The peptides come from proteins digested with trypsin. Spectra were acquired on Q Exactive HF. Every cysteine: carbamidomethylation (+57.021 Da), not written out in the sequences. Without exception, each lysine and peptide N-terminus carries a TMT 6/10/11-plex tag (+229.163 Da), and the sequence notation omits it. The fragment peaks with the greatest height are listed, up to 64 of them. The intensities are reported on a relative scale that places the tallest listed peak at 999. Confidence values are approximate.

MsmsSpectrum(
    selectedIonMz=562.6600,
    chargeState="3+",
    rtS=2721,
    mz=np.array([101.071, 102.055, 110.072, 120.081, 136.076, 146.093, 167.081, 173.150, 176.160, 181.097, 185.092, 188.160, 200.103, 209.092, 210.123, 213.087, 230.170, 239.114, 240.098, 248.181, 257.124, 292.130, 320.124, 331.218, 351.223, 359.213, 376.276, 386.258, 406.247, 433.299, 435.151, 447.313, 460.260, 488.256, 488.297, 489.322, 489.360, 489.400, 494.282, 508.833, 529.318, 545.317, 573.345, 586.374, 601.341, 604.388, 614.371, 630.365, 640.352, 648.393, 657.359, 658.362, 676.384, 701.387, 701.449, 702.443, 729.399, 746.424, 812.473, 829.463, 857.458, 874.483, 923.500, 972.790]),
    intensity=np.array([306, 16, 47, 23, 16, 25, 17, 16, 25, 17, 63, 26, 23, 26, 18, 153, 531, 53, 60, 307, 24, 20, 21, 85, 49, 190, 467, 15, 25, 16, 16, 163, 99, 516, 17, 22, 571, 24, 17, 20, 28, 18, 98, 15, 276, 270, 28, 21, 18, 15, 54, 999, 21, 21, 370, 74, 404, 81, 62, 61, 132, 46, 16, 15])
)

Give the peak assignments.
376.276	y1 +K
489.360	y2 +L
604.388	y3 +D
351.223	y4^2+ +P
359.213	b1 +E
488.256	b2 +E
601.341	b3 +L
658.362	b4 +G
729.399	b5 +A
857.458	b6 +Q
586.374	y3-18
812.473	y5-17
406.247	y5-18^2+
640.352	b4-18
331.218	a1
460.260	a2
573.345	a3
630.365	a4
829.463	a6
185.092	internal PD-28
200.103	internal AQ
213.087	internal PD
257.124	internal QQ
101.071	imm Q
102.055	imm E
230.170	intact tag

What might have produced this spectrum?
EELGAQQPDLK
Confidence: 90%
Other possibilities: none

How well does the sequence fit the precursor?
Calculated m/z 562.6540 implies an error of +10.7 ppm.

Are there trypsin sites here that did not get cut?
Count: 0.

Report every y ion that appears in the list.
y1, y2, y3 and y4.

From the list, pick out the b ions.
b1, b2, b3, b4, b5 and b6.